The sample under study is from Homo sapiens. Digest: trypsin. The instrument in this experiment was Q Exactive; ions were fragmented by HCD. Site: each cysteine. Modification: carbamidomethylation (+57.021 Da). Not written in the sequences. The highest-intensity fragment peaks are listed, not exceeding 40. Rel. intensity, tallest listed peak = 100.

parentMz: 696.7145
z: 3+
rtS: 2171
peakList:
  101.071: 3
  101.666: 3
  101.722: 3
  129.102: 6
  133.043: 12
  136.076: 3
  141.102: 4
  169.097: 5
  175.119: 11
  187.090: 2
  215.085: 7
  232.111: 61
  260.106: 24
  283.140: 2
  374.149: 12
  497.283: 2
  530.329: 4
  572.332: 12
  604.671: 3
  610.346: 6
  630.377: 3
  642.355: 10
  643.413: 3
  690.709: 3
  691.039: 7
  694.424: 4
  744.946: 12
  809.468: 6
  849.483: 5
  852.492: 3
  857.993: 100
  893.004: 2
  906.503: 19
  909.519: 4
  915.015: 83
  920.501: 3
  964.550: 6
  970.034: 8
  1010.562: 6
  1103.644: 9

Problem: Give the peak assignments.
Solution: {"y1": 175.119, "y4": 530.329, "y5": 643.413, "y9": 1103.644, "y10^2": 630.377, "y11^2": 694.424, "y12^2": 744.946, "y13^2": 809.468, "y14^2": 857.993, "y14^3": 572.332, "y15^2": 915.015, "y15^3": 610.346, "y16^2": 964.550, "b2": 260.106, "b3": 374.149, "y14-NH3^2": 849.483, "y15-NH3^2": 906.503, "a1": 133.043, "a2": 232.111, "precursor-H2O^3": 690.709, "precursor-NH3^3": 691.039, "Y immonium": 136.076}

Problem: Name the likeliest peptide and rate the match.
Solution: {"CVNPETKRPYTVILIER": "almost certain, 99%"}